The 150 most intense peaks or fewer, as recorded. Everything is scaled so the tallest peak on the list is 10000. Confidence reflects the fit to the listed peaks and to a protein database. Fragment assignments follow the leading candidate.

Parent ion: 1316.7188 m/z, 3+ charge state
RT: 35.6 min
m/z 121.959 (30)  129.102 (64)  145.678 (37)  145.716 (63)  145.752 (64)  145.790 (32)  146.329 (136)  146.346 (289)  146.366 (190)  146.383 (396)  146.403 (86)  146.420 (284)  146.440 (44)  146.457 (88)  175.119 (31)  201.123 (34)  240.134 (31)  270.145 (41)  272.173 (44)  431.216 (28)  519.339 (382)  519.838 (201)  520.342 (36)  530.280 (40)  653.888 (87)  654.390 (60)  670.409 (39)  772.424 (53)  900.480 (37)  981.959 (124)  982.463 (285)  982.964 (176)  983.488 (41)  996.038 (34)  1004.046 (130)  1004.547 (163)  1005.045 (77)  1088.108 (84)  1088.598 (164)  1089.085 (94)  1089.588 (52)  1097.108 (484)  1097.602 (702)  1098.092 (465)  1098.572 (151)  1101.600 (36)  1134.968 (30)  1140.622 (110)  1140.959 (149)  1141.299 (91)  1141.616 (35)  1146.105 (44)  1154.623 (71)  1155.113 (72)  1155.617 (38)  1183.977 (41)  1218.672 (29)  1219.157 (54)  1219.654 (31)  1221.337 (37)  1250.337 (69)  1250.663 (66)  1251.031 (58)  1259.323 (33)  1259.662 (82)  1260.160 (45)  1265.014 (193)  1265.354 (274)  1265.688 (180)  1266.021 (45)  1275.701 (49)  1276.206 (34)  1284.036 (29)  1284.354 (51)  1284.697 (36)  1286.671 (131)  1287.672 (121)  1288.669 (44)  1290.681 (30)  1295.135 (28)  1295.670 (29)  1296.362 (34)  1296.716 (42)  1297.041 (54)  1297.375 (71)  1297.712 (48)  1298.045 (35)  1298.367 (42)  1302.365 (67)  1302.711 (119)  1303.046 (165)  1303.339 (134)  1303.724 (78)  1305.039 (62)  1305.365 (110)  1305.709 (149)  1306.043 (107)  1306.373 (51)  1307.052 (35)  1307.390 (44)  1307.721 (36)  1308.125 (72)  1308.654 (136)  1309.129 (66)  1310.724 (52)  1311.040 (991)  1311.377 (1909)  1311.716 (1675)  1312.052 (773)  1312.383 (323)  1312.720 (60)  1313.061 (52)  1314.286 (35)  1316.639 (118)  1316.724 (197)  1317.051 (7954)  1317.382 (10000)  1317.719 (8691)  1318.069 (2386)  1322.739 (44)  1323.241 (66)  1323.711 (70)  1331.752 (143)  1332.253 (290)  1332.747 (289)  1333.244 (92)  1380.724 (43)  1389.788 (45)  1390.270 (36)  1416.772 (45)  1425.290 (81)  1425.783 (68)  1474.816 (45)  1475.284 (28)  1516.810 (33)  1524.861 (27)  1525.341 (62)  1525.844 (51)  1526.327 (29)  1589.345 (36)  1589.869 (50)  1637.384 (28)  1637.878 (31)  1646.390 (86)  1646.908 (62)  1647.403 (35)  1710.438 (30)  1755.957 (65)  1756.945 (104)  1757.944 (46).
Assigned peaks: 175.119 = y1 +R; 272.173 = y2 +P; 519.339 = y8++; 653.888 = y11++ +PGD; 1004.046 = y18++; 1097.108 = y20++ +SV; 1154.623 = y21++ +D; 1218.672 = y22++ +K; 1331.752 = y24++ +II; 1524.861 = y28++; 201.123 = b2 +VT; 530.280 = b5 +SLE; 772.424 = b7 +KN; 900.480 = b8 +Q; 1286.671 = b12; 1755.957 = b16; 1088.108 = y20-H2O++; 1088.598 = y20-NH3++; 1146.105 = y21-NH3++; 1322.739 = y24-H2O++; 1380.724 = y25-NH3++; 1637.384 = y30-NH3++; 270.145 = b3-H2O; 1310.724 = p-H2O+++; 1311.040 = p-NH3+++; 1316.724 = p+++; 431.216 = int. TSLE; 519.838 = y8++ isotope; 520.342 = y8++ 2nd isotope; 654.390 = y11++ isotope; 1004.547 = y18++ isotope; 1005.045 = y18++ 2nd isotope; 1097.602 = y20++ isotope; 1287.672 = b12 isotope; 1288.669 = b12 2nd isotope; 1311.377 = p-NH3+++ isotope; 1311.716 = p-NH3+++ 2nd isotope; 1312.052 = p-NH3+++ 3rd isotope; 1323.241 = y24-H2O++ isotope; 1332.253 = y24++ isotope; 1332.747 = y24++ 2nd isotope; 1333.244 = y24++ 3rd isotope; 1637.878 = y30-NH3++ isotope
Peptide candidates:
  VTSLEKNQTVADIIKDSVPSGMSIQPGDRVQLLRPR, probability 90%
Mods: none | Molecular formula: C169H291N51O55S | Precursor mass error: +2.1 ppm | Share of listed intensity explained: 21% | Bond coverage: 13 of 35 | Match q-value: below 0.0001 | Taxon: Akkermansia muciniphila

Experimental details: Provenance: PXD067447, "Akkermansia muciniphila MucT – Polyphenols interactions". The sample was obtained from Akkermansia muciniphila ATCC BAA-835. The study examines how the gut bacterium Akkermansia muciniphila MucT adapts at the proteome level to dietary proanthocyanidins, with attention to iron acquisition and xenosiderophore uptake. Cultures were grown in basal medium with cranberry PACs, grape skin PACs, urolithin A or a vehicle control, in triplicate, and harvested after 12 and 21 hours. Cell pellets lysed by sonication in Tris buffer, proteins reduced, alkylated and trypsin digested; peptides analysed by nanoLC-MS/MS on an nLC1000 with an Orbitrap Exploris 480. The sample: strain: MucT (ATCC BAA-835); material: cells; medium: basal medium; treatment: vehicle control; time: 21 h. The digestion used trypsin. The fragmentation method was HCD, and the measurements were made on Orbitrap Exploris 480.